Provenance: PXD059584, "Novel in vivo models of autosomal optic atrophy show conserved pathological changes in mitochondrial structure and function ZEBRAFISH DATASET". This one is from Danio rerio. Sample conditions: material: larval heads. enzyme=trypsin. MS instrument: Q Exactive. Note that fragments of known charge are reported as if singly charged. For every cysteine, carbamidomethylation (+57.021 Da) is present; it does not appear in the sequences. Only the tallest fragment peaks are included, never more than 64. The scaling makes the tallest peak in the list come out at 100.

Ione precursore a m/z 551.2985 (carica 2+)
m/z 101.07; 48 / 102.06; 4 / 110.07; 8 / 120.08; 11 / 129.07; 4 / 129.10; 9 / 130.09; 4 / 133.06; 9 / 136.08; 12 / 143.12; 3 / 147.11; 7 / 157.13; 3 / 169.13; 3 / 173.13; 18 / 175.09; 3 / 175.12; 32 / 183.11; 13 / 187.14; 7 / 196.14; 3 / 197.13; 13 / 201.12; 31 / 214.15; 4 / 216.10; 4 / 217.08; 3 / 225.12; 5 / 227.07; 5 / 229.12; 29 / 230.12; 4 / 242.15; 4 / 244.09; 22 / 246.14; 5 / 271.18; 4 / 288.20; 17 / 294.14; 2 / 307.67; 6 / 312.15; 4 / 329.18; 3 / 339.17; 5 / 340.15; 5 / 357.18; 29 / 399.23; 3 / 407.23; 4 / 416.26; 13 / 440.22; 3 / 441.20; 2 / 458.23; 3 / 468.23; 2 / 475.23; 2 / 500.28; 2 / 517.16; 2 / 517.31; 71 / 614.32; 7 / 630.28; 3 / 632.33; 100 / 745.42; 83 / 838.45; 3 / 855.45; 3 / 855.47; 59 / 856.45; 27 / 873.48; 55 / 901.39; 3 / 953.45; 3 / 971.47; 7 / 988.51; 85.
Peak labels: 175.12 -> y1 +R, 288.20 -> y2 +I, 416.26 -> y3 +Q, 517.31 -> y4 +T, 632.33 -> y5 +D, 745.42 -> y6 +L, 873.48 -> y7 +Q, 988.51 -> y8 +D, 229.12 -> b2 +ID, 357.18 -> b3 +Q, 271.18 -> y2-NH3, 399.23 -> y3-NH3, 500.28 -> y4-NH3, 614.32 -> y5-H2O, 307.67 -> y5-H2O++, 855.47 -> y7-H2O, 856.45 -> y7-NH3, 971.47 -> y8-NH3, 339.17 -> b3-H2O, 340.15 -> b3-NH3, 201.12 -> a2, 329.18 -> a3, 214.15 -> QL-CO internal, 216.10 -> DQ-CO internal, 217.08 -> DT internal, 242.15 -> QL internal, 244.09 -> DQ internal, 458.23 -> QLDT internal, 101.07 -> imm Q
Proposed peptide: IDQLDTQIR - firm, 99%
Mods: none | Molecular formula: C46H80N14O17 | Monoisotopic mass: 1100.5826 Da | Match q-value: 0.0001 | Precursor neutral mass: 1100.582 Da | Residues whose order the peaks leave open: none